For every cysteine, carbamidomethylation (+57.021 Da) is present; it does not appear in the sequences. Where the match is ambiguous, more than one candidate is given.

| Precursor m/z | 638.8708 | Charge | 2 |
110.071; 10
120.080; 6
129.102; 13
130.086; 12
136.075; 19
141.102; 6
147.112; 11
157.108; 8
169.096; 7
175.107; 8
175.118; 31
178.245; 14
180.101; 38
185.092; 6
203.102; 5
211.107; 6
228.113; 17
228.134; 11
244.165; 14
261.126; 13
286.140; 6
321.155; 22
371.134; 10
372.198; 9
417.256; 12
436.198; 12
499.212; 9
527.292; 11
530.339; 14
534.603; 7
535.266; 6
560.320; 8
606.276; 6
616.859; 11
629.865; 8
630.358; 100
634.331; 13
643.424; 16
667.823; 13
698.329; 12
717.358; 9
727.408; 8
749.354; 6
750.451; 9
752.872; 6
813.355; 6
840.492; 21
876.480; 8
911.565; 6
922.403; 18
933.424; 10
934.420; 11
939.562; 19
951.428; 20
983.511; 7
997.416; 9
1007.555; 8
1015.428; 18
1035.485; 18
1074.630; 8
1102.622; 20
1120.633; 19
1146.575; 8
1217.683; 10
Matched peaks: imm(Y) at 136.075, y1-H2O at 157.108, y1 at 175.118, y2-NH3 at 321.155, b5 at 527.292, p-H2O(2+) at 629.865, p-NH3(2+) at 630.358, b7 at 727.408, y6 at 750.451, b8 at 840.492, a9 at 911.565, b9 at 939.562, y9 at 1007.555, a10 at 1074.630, b10 at 1102.622, y10 at 1120.633
Proposed sequence: RLGAEVTLVYR
ID confidence: 0.99
Molecular formula: C57H97N17O16 | Calculated monoisotopic mass: 1275.7299 Da | Error: -2.2 ppm | Backbone bonds with an ion: 7 of 10 | Residues whose order the peaks leave open: G3-E5, V6-T7

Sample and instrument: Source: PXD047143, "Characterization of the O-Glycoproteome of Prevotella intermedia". Taxonomy: Prevotella intermedia ATCC 25611 = DSM 20706. Conditions of this sample: strain: ATCC 25611. Enzyme: trypsin. Acquisition instrument: Orbitrap Fusion Lumos.